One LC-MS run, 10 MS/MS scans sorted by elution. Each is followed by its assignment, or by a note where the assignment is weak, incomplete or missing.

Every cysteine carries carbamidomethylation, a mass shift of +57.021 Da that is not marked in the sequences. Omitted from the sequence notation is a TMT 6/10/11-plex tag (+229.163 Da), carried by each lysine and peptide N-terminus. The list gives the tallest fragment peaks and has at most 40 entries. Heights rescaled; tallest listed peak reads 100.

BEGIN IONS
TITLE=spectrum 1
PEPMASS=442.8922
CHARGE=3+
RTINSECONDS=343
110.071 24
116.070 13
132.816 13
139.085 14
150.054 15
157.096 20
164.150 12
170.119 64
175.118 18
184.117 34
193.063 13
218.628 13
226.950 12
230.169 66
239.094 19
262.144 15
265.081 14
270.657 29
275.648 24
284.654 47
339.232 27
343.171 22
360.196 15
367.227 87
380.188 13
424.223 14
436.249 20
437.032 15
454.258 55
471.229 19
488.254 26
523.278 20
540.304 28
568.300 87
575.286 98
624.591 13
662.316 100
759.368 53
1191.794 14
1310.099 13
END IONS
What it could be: {"HSNPSSQQGR": "99%"}
Mods: only the fixed ones
Peak assignments:
mz,ion
662.32,y6+
575.29,y5+
367.23,b1+
568.30,b3+
230.17,cleaved tag
454.26,b2+
759.37,y7+
284.65,b3++
184.12,b1++
540.30,a3+
339.23,a1+
488.25,y4+
275.65,b3-H2O++
110.07,H immonium
343.17,y3-NH3+
436.25,b2-H2O+
471.23,y4-NH3+
175.12,y1+
360.20,y3+
218.63,b2-H2O++
380.19,y7++

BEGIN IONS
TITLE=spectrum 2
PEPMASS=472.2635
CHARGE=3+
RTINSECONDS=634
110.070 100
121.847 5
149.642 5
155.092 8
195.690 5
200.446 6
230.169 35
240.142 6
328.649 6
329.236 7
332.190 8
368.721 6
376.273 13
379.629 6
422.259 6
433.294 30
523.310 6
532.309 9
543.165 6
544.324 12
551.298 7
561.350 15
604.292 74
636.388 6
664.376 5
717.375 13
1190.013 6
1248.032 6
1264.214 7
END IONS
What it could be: {"VCDLHQGK": "99%"}
Mods: only the fixed ones
Peak assignments:
mz,ion
110.07,H immonium
604.29,b3+
230.17,cleaved tag
433.29,y2+
561.35,y3+
717.38,b4+
376.27,y1+
544.32,y3-NH3+
329.24,b1+

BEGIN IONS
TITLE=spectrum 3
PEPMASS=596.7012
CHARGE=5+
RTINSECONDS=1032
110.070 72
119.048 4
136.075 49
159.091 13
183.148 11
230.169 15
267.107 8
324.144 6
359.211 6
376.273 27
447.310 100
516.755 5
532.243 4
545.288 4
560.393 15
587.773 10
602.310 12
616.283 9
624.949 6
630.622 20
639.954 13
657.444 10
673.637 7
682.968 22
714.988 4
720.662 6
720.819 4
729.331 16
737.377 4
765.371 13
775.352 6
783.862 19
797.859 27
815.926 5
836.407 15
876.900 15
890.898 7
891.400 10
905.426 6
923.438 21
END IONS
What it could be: {"EWGYASHNGPEHWHELYPIAK": "99%"}
Mods: only the fixed ones
Peak assignments:
mz,ion
447.31,y2+
110.07,H immonium
136.08,Y immonium
376.27,y1+
797.86,b12++
682.97,b15+++
923.44,b6+
729.33,b11++
230.17,cleaved tag
836.41,b5+
560.39,y3+
639.95,b14+++
765.37,b4+
159.09,W immonium
602.31,b3+
587.77,b8++
657.44,y4+
891.40,b13++ isotope
616.28,b9++
267.11,internal EH
890.90,b13++
324.14,internal HW
359.21,b1+
720.66,b16+++
905.43,b6-H2O+
720.82,b11-NH3++
532.24,b12+++
737.38,a4+
545.29,b2+

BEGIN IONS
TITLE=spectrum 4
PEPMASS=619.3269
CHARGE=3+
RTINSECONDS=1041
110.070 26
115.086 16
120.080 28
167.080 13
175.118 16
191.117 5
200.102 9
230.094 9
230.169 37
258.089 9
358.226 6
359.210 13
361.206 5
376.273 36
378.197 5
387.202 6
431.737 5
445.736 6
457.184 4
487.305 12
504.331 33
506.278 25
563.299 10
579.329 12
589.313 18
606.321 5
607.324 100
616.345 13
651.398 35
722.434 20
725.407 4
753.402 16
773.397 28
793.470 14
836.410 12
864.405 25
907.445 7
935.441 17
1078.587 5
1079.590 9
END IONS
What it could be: {"EFTPCAQAAFQK": "99%"}
Mods: only the fixed ones
Peak assignments:
mz,ion
607.32,b3+
230.17,cleaved tag
376.27,y1+
651.40,y3+
504.33,y2+
120.08,F immonium
506.28,b2+
864.41,b5+
722.43,y4+
589.31,b3-H2O+
935.44,b6+
793.47,y5+
359.21,b1+
836.41,a5+
579.33,a3+
487.31,y2-NH3+
258.09,internal PC
230.09,internal PC-CO
200.10,internal AQ
907.45,a6+
457.18,internal PCAQ

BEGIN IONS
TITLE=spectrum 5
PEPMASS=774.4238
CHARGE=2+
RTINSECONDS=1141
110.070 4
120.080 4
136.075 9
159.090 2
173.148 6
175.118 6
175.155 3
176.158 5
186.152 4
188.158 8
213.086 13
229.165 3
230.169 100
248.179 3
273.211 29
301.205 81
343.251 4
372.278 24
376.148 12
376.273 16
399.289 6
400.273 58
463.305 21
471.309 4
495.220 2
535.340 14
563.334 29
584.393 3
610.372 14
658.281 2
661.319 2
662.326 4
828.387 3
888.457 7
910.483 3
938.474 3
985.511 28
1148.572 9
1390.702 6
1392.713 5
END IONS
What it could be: {"AVYPDYFSK": "99%"}
Mods: only the fixed ones
Peak assignments:
mz,ion
230.17,cleaved tag
301.21,b1+
400.27,b2+
563.33,b3+
273.21,a1+
985.51,y6+
372.28,a2+
463.31,y2+
376.27,y1+
535.34,a3+
610.37,y3+
213.09,internal PD
376.15,internal YPD
136.08,Y immonium
1148.57,y7+
888.46,y5+
120.08,F immonium
910.48,a6+
938.47,b6+

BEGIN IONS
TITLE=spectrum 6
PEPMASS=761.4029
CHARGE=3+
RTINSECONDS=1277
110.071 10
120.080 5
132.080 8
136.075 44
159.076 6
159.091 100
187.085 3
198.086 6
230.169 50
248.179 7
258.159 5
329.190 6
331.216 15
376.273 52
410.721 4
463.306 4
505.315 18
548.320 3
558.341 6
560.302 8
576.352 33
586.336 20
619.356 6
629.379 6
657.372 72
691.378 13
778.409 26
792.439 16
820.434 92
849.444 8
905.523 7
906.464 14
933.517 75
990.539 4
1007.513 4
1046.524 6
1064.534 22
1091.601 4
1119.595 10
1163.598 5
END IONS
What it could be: {"TPSAAYLWVGTGASDAEK": "99%"}
Mods: only the fixed ones
Peak assignments:
mz,ion
159.09,W immonium
820.43,b6+
933.52,b7+
657.37,b5+
376.27,y1+
230.17,cleaved tag
136.08,Y immonium
576.35,y3+
778.41,y5+
1064.53,y9+
586.34,b4+
505.32,y2+
792.44,a6+
331.22,b1+
906.46,y7+
691.38,y4+
1119.60,b8+
849.44,y6+
905.52,a7+
629.38,a5+
558.34,y3-H2O+
1046.52,y9-H2O+
159.08,internal SA
1163.60,y10+
1007.51,y8+
1091.60,a8+

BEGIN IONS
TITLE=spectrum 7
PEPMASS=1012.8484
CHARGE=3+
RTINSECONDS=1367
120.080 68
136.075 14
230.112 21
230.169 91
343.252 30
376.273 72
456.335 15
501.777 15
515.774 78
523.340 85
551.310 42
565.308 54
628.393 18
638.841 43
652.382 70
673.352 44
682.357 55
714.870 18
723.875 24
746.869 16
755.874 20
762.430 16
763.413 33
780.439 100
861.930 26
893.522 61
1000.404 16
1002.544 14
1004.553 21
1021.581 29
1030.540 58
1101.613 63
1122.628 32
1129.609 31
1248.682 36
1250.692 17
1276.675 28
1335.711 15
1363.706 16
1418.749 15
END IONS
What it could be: {"RLEGGSSNVFSM[+15.9949]FEQTQIQEFK": "50%", "RIEGGSSNVFSM[+15.9949]FEQTQIQEFK": "50%"}
Peak assignments, taking the likeliest candidate:
mz,ion
780.44,y4+
230.17,cleaved tag
523.34,y2+
515.77,b8++
376.27,y1+
652.38,y3+
120.08,F immonium
1101.61,a9+
893.52,y5+
1030.54,b8+
682.36,b11++
565.31,b9++
673.35,b11-H2O++
638.84,b10++
1248.68,a10+
763.41,y4-NH3+
1122.63,y7+
1129.61,b9+
1021.58,y6+
1276.68,b10+
1004.55,y6-NH3+
230.11,internal QT
755.87,b12++
628.39,b3+
1250.69,y8+
746.87,b12-H2O++
762.43,y4-H2O+
1363.71,b11+
1335.71,a11+
1002.54,a8+

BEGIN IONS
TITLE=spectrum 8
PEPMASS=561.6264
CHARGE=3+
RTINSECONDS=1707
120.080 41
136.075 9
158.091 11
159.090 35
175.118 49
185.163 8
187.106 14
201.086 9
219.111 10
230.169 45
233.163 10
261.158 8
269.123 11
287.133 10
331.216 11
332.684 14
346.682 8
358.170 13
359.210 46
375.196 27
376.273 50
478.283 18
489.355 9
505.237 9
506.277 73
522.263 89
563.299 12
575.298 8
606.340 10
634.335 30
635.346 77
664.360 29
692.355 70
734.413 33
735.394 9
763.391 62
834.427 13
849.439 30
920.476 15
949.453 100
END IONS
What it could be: {"EFWAADVIFAER": "99%"}
Mods: only the fixed ones
Peak assignments:
mz,ion
949.45,b6+
522.26,y4+
635.35,y5+
506.28,b2+
692.36,b3+
763.39,b4+
175.12,y1+
359.21,b1+
230.17,cleaved tag
120.08,F immonium
159.09,W immonium
734.41,y6+
849.44,y7+
664.36,a3+
375.20,y3+
478.28,a2+
920.48,y8+
834.43,b5+
358.17,y3-NH3+
331.22,a1+
158.09,y1-NH3+
219.11,internal FA
287.13,y2-NH3+
233.16,internal IF-CO
505.24,y4-NH3+
201.09,internal AE
735.39,a4+
261.16,internal IF

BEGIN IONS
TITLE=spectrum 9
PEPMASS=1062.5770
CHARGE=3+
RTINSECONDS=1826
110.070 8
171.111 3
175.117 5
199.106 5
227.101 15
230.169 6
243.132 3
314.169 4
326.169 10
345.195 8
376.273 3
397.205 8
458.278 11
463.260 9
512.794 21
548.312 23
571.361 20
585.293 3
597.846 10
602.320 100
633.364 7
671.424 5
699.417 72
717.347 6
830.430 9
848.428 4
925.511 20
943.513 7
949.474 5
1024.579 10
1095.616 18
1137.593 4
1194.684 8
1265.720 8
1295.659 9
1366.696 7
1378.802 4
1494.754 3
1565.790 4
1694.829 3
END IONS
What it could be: {"DLLQPEVAVALLEAQAGTGHIIDPATSAR": "99%"}
Mods: only the fixed ones
Peak assignments:
mz,ion
602.32,y6+
699.42,b4+
925.51,b6+
571.36,b3+
1095.62,b8+
227.10,internal PE
458.28,b2+
1024.58,b7+
326.17,internal PEV
830.43,y8+
1295.66,y13+
1265.72,b10+
345.20,b1+
397.21,internal PEVA
1194.68,b9+
110.07,H immonium
943.51,y9+
1366.70,y14+
717.35,y7+
230.17,cleaved tag
175.12,y1+
671.42,a4+
199.11,internal PE-CO
1137.59,y11+
314.17,internal LEA
1565.79,y16+
1378.80,b11+
243.13,internal LE
171.11,internal VA
585.29,y6-NH3+
1694.83,y17+
1494.75,y15+

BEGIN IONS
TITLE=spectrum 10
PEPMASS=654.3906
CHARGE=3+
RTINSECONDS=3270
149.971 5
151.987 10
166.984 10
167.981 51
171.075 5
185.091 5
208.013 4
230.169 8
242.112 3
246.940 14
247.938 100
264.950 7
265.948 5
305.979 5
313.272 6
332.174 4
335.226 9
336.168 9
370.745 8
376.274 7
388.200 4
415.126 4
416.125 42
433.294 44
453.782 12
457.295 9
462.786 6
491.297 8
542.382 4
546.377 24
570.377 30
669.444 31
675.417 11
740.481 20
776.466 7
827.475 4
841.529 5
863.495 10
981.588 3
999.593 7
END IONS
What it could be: {"AVGIVATTGVSTEIGK": "99%"}
Mods: only the fixed ones
Peak assignments:
mz,ion
433.29,y2+
669.44,b5+
570.38,b4+
546.38,y3+
740.48,b6+
675.42,y4+
863.50,y6+
457.30,b3+
230.17,cleaved tag
999.59,b9+
776.47,y5+
376.27,y1+
841.53,b7+
542.38,a4+
981.59,b9-H2O+

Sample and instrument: Digestion was done with trypsin. Spectra were acquired by HCD fragmentation.